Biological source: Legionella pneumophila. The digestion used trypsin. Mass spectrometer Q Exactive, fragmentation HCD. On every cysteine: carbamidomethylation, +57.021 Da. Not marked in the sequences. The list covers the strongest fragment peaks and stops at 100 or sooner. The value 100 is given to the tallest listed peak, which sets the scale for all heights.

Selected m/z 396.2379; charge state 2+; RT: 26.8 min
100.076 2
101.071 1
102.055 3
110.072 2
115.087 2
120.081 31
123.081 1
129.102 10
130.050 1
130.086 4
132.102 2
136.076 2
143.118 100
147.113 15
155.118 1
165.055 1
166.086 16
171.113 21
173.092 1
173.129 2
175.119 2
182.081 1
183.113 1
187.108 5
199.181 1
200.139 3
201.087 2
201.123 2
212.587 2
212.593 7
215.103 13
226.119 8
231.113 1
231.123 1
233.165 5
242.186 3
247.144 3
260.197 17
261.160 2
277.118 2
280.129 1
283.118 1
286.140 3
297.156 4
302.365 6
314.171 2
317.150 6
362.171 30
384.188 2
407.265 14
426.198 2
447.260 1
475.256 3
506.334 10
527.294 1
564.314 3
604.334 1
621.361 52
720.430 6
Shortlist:
1. AVDVFIK, 99%
Modifications: none; Calculated monoisotopic mass: 790.4589 Da; Precursor mass error: +3.0 ppm; Backbone bonds with an ion: 6 of 6; Species: Legionella pneumophila; Observed mass: 790.461 Da; Order not shown by the fragments: none
Peaks accounted for: 143.12: a2, 621.36: y5, 120.08: F immonium, 362.17: int(DVF), 171.11: b2, 260.20: y2, 147.11: y1, 407.27: y3, 215.10: int(VD), 129.10: y1-H2O, 506.33: y4, 720.43: y6, 187.11: int(VD-CO), 233.17: int(FI-CO), 130.09: y1-NH3, 286.14: b3, 242.19: y2-H2O, 247.14: int(VF), 475.26: int(DVFI), 261.16: int(FI), 314.17: int(VDV), 604.33: y5-NH3